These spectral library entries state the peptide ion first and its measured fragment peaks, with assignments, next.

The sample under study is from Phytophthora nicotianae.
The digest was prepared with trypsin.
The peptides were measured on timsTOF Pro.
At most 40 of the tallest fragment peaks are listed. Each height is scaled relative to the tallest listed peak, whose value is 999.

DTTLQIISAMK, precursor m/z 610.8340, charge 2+
254.112 18
282.109 28
300.122 163 b3-18
318.130 17 b3
349.195 36 y3
367.216 22
403.218 17 a4
413.205 106 b4-18
431.216 48 b4
436.223 189 y4
483.255 18
543.254 30
549.309 231 y5
559.275 87 b5
601.827 26 prec-18^2
602.330 60
626.350 17
654.350 37 b6-18
662.393 407 y6
672.356 101 b6
767.428 17 b7-18
772.440 40 y7-18
773.420 154 y7-17
785.444 36 b7
790.452 999 y7
812.412 29
854.461 18 b8-18
886.506 33 y8-17
903.536 393 y8
926.483 27 b9-17
986.574 74 y9-18
987.564 79 y9-17
1004.584 470 y9
1069.610 22
1080.505 20
1140.630 20
1158.622 30
1184.632 171
1579.132 19
2013.094 24
Reliability: 99%